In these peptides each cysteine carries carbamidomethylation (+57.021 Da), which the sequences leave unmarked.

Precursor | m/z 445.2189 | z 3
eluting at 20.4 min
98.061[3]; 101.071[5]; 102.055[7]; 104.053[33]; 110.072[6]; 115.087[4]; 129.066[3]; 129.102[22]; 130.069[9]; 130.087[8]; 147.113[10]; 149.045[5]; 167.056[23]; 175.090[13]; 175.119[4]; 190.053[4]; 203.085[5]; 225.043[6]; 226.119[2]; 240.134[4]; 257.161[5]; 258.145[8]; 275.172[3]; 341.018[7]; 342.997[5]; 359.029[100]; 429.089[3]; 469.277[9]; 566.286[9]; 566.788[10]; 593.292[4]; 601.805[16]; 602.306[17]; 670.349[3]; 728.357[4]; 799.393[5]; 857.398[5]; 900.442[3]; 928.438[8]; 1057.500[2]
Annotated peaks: {"147.113": "y1 +K", "275.172": "y2 +Q", "566.286": "y9^2+", "601.805": "y10^2+ +A", "203.085": "b2 +MA", "129.102": "y1-H2O", "130.087": "y1-NH3", "257.161": "y2-H2O", "258.145": "y2-NH3", "593.292": "y10-NH3^2+", "175.090": "a2", "101.071": "imm(Q)", "102.055": "imm(E)", "104.053": "imm(M)", "566.788": "y9^2+ isotope", "602.306": "y10^2+ isotope"}
Suggested sequence: MAALREEEEQK
Confidence: 0.90
Could also be: nothing close
Calculated monoisotopic mass: 1332.6344 Da; Backbone bonds with an ion: 4 of 10; Observed mass: 1332.635 Da; Stretches of unproven order: A3-E9

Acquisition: Sample: Sparus aurata. Enzymatic digestion was performed using trypsin. Run on Q Exactive.